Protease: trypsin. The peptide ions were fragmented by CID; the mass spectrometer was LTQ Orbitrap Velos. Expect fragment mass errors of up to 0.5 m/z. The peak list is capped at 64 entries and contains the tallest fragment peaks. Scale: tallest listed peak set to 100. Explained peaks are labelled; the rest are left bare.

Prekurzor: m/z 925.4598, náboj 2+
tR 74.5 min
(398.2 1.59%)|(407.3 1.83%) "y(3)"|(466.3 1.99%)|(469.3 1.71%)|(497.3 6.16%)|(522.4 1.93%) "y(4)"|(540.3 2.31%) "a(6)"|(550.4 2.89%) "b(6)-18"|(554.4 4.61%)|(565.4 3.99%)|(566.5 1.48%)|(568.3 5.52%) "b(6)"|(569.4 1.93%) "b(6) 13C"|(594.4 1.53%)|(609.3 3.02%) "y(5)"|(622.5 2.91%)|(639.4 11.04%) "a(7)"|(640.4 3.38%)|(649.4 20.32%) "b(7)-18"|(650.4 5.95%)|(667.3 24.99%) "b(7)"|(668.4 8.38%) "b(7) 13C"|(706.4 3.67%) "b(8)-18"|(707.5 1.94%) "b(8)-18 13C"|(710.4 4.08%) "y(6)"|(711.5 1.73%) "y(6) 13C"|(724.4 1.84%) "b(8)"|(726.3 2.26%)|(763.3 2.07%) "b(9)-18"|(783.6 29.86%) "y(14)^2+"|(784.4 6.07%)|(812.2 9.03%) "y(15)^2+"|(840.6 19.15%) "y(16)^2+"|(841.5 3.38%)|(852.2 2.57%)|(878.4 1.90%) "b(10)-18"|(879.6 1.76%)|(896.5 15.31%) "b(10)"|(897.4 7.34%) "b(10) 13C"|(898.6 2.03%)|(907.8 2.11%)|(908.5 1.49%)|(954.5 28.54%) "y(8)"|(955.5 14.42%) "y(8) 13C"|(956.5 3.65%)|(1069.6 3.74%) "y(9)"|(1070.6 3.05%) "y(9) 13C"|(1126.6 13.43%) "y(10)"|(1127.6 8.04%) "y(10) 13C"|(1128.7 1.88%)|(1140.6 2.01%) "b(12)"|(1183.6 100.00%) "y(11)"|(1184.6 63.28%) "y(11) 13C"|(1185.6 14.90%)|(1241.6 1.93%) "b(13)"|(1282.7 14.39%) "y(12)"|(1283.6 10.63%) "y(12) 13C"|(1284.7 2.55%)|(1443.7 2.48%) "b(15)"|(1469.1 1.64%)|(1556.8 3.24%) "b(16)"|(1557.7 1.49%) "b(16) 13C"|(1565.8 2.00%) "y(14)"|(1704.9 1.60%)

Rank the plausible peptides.
- GIGGPWVGGDPFTSDIFK (prob. 0.99)